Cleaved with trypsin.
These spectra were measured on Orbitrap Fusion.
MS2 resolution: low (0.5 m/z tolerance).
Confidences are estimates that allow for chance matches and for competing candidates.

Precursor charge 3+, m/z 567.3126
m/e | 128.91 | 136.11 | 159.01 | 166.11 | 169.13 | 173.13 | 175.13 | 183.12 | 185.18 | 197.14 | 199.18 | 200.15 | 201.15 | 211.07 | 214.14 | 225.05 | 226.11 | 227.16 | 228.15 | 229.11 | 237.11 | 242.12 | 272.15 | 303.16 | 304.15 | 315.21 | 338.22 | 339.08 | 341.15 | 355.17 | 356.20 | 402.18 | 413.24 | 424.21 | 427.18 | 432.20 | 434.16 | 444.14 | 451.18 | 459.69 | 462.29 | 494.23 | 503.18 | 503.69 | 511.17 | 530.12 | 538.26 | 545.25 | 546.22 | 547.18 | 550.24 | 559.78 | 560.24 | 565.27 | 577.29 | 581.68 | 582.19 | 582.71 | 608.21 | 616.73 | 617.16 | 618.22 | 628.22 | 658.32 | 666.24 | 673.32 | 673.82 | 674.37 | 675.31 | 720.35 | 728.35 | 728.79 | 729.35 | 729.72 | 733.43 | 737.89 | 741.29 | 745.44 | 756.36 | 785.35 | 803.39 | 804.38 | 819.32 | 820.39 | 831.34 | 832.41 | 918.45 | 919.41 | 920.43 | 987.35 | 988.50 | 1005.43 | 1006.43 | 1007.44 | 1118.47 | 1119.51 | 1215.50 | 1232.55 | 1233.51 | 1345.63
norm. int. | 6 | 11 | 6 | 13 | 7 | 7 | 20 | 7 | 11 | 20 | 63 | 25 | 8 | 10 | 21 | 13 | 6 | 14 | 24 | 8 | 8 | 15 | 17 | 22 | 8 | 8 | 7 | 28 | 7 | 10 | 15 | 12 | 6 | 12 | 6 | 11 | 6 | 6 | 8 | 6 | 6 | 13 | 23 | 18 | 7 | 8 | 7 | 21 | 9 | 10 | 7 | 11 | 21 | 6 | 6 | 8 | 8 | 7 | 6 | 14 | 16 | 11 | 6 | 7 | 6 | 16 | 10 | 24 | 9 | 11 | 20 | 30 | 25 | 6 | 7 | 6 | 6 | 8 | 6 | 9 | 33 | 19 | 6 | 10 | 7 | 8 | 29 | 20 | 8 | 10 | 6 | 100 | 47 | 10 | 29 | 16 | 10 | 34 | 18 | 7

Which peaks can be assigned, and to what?
1005.43	y8
199.18	a2
1006.43	y8 isotope
1232.55	y10
803.39	y6
918.45	y7
1118.47	y9
674.37	y5
503.18	y8++
303.16	y2
545.25	y4
560.24	y9++
728.35	y12-H2O++
919.41	y7 isotope
175.13	y1
804.38	y6 isotope
1233.51	y10 isotope
673.32	y11++
1119.51	y9 isotope
616.73	y10++
227.16	b2
494.23	y8-H2O++
402.18	y6++
432.20	y3
1215.50	y10-NH3
355.17	b3
675.31	y5 isotope
546.22	y4 isotope
582.19	b5
1345.63	y11
565.27	b5-NH3
459.69	y7++

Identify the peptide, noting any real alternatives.
LLQLNISDEELEKR - 0.99

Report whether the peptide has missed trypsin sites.
1: after K13.

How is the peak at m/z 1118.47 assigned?
Peak at m/z 1118.47, assigned y9: the last 9 residues (ISDEELEKR), charge 1+.